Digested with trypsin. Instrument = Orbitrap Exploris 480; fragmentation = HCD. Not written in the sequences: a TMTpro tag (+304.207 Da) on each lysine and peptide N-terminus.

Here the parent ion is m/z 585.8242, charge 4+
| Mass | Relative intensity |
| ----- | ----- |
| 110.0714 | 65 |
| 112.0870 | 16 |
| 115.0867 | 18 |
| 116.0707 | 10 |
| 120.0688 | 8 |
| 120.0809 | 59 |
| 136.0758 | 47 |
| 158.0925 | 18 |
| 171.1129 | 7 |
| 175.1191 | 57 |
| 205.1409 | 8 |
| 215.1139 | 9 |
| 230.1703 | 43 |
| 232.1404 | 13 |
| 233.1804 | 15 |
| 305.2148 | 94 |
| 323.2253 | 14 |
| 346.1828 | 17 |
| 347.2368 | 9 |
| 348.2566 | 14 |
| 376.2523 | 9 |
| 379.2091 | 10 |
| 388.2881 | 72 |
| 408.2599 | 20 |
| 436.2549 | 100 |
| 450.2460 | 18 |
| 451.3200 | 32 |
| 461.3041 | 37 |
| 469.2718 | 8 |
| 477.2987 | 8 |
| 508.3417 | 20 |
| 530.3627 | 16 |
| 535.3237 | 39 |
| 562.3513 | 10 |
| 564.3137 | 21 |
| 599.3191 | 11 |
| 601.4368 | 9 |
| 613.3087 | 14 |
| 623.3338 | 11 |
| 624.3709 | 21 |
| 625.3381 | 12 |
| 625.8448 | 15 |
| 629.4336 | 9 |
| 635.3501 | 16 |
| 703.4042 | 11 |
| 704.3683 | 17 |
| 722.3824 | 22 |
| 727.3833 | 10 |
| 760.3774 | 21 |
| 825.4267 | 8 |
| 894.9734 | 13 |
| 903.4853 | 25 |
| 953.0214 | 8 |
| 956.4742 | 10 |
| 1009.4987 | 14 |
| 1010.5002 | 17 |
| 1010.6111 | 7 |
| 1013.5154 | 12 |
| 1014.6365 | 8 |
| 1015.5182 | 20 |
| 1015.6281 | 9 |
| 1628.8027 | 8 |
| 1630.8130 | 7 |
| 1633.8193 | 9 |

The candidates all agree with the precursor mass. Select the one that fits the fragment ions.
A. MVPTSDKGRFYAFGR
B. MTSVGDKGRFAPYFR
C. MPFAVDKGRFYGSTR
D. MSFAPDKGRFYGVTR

Selected: A, MVPTSDKGRFYAFGR. Matching b and y ions: 12 for A, 4 for B, 3 for C and 3 for D.

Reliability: 99%
Assigned peaks: 112.0870 -> immonium R-17; 120.0809 -> immonium F; 136.0758 -> immonium Y; 158.0925 -> y1-17; 175.1191 -> y1; 215.1139 -> y2-17; 232.1404 -> y2; 305.2148 -> whole tag; 379.2091 -> y3; 408.2599 -> a1; 436.2549 -> b1; 450.2460 -> y4; 469.2718 -> y9^3+; 535.3237 -> b2; 613.3087 -> y5; 703.4042 -> y9^2+; 760.3774 -> y6; 894.9734 -> y13-17^2+; 903.4853 -> y13^2+; 953.0214 -> y14^2+; 956.4742 -> y8-17